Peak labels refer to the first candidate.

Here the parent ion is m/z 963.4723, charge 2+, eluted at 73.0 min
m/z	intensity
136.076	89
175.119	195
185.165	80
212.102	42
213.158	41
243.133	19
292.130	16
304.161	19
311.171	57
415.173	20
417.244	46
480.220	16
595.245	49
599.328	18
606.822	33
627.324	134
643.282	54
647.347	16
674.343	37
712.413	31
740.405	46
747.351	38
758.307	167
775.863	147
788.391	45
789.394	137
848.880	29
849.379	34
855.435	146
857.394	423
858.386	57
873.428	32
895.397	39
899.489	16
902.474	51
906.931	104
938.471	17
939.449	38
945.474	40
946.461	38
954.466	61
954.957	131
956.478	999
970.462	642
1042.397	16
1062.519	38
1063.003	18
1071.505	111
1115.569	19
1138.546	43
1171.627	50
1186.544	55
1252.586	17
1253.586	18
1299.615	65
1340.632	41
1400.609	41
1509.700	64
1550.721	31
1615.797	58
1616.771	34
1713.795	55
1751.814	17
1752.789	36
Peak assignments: 956.478 y8; 970.462 b8; 857.394 y14^2+; 175.119 y1; 775.863 y13^2+; 855.435 b7; 627.324 b5; 954.957 prec-17^2+; 1071.505 y9; 906.931 y15^2+; 136.076 immonium Y; 185.165 a2; 1299.615 y11; 1509.700 b13; 954.466 prec-18^2+; 1713.795 y14; 1186.544 y10; 740.405 b6; 417.244 y3; 788.391 y6; 1138.546 b10; 213.158 b2; 747.351 y12^2+; 939.449 y8-17; 674.343 y5; 849.379 y14-17^2+ M+1; 1550.721 y13; 712.413 a6; 848.880 y14-17^2+; 415.173 internal-YGH(+57.02); 243.133 internal-EI; 304.161 y2; 599.328 a5; 1253.586 b11 M+1; 1751.814 b15; 938.471 y8-18; 1252.586 b11; 480.220 internal-GH(+57.02)LD
Likeliest peptide: IVYGH(+57.02)LDDPANQEIER
Confidence: highly likely
Chemical formula: C83H128N24O29; Precursor error: +1.1 ppm; Intensity explained: 78%; Cleavages seen: 13 of 15; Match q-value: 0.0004; Species: Mus musculus; Observed mass: 1924.930 Da; Order taken from the database: P9-A10, Q12-E13

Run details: In terms of species, the sample is from Mus musculus. Sample conditions: genotype: wild type. The protein sample was treated with trypsin for digestion. MS2 spectra: HCD, acquired on Q Exactive Plus.